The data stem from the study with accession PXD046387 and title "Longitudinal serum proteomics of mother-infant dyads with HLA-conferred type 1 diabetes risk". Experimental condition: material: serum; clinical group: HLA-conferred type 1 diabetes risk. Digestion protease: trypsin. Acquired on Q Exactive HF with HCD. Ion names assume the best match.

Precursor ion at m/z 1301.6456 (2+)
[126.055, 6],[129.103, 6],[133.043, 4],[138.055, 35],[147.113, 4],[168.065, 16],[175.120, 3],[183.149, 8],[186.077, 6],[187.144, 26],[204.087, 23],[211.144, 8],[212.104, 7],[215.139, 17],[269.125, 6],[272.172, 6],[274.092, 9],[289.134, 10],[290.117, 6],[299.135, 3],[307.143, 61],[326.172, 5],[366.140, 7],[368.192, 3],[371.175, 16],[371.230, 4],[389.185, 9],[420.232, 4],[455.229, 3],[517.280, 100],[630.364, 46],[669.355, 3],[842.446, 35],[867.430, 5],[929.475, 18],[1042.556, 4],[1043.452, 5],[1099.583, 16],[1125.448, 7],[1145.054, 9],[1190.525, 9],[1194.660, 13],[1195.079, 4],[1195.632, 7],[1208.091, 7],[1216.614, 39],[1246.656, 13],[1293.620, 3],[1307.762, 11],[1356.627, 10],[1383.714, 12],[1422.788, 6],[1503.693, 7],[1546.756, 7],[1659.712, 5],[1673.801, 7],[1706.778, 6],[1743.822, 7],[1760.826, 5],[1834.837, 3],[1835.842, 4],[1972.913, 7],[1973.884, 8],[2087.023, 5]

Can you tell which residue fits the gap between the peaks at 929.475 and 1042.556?
Peak-to-peak difference 113.081; matches leucine or isoleucine (L/I), residue mass 113.084.

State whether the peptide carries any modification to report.
Yes, carbamidomethylation on C10 and carbamidomethylation on C22.

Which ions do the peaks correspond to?
147.113 = y1 +K; 307.143 = y2 +C[Carbamidomethyl]; 420.232 = y3 +I; 517.280 = y4 +P; 630.364 = y5 +L; 842.446 = y7 +PD; 929.475 = y8 +S; 1042.556 = y9 +L; 1099.583 = y10 +G; 1246.656 = y11 +F; 1383.714 = y12 +H; 1546.756 = y13 +Y; 1706.778 = y14 +C[Carbamidomethyl]; 1834.837 = y15 +Q; 1145.054 = y20^2; 215.139 = b2 +TI; 371.230 = b4 +VG; 669.355 = b7 +PNS; 1356.627 = b12; 1503.693 = b13 +F; 1673.801 = b15 +GL; 1760.826 = b16 +S; 1972.913 = b18 +PD; 129.103 = y1-H2O; 289.134 = y2-H2O; 290.117 = y2-NH3; 1743.822 = b16-NH3; 187.144 = a2; 183.149 = internal-LP-CO; 211.144 = internal-LP; 212.104 = internal-PN; 269.125 = internal-GPN; 299.135 = internal-PNS; 326.172 = internal-PDL; 368.192 = internal-VGPN; 371.175 = internal-PIC[Carbamidomethyl]; 133.043 = immonium C(cam); 1835.842 = y15 M+1

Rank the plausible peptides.
TIVGPNSVQC[Carbamidomethyl]YHFGLSPDLPIC[Carbamidomethyl]K, 99%

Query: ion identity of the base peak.
The m/z 517.280 peak is y4, meaning the last 4 residues (PICK), charge 1+.

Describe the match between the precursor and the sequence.
The calculated m/z comes out at 1301.6433, for an error of +1.8 ppm.

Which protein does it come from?
Complement factor H (CFH, P08603), residues 602 to 624.

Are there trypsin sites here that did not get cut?
Zero.